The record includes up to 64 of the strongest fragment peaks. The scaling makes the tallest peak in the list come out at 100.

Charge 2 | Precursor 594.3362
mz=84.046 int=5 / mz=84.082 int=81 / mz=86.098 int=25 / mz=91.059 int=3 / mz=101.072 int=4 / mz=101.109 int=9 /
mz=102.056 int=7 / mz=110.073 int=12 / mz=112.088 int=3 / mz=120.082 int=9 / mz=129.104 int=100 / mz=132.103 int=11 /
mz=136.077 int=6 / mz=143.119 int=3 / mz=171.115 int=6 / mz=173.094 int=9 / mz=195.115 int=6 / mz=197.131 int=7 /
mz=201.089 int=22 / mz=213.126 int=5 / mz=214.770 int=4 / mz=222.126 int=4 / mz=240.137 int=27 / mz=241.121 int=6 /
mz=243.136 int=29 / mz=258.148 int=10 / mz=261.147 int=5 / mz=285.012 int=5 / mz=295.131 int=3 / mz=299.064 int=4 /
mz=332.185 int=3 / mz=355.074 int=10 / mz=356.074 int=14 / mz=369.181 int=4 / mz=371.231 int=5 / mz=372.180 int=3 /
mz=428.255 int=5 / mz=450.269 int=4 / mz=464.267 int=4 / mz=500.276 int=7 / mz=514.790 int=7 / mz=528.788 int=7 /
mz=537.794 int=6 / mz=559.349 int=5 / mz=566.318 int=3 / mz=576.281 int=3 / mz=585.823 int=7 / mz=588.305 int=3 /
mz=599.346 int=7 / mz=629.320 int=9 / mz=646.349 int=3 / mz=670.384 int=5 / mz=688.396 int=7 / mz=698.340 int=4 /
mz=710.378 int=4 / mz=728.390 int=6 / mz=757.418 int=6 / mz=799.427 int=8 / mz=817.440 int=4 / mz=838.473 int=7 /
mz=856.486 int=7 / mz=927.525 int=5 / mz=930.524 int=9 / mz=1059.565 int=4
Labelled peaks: {"y1 +L": 132.103, "y2 +E": 261.147, "y3 +A": 332.185, "y5 +KV": 559.349, "y6 +E": 688.396, "y7 +E": 817.440, "y8 +L": 930.524, "y9 +E": 1059.565, "b2 +KE": 258.148, "b3 +L": 371.231, "b4 +E": 500.276, "b5 +E": 629.320, "b6 +K": 757.418, "b7 +V": 856.486, "b8 +A": 927.525, "b8++": 464.267, "b9++ +E": 528.788, "y2-H2O": 243.136, "y6-H2O": 670.384, "y7-H2O": 799.427, "b2-H2O": 240.137, "b2-NH3": 241.121, "b7-H2O": 838.473, "a1": 101.109, "precursor-NH3++": 585.823, "int ELE": 372.180, "int EKVA": 428.255, "imm(E-H2O)": 84.046, "imm(K-NH3)": 84.082, "imm(L/I)": 86.098, "imm(E)": 102.056}
Proposed peptide: KELEEKVAEL - 0.99
Molecular formula: C52H90N12O19
Calculated monoisotopic mass: 1186.6445 Da
Explained intensity: 53%
Bonds covered: 9 of 9
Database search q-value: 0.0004
Source protein: Band 4.1-like protein 2 (EPB41L2, O43491)
Residues: 369-378
Neutral mass: 1186.658 Da

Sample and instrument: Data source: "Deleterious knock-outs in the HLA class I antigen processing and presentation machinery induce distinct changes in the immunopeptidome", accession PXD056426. The sample was obtained from Homo sapiens. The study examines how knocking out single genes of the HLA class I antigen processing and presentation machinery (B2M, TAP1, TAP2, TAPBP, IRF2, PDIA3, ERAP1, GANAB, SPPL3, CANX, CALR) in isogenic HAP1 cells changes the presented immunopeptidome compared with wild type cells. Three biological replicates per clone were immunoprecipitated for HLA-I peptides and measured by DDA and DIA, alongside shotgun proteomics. Sample details: strain: HAP1; material: cultured cells; extract: HLA class I immunopeptides (W6/32 immunoprecipitation). The peptides were not produced by a protease digestion step. How were the spectra acquired? On Q Exactive HF, using HCD.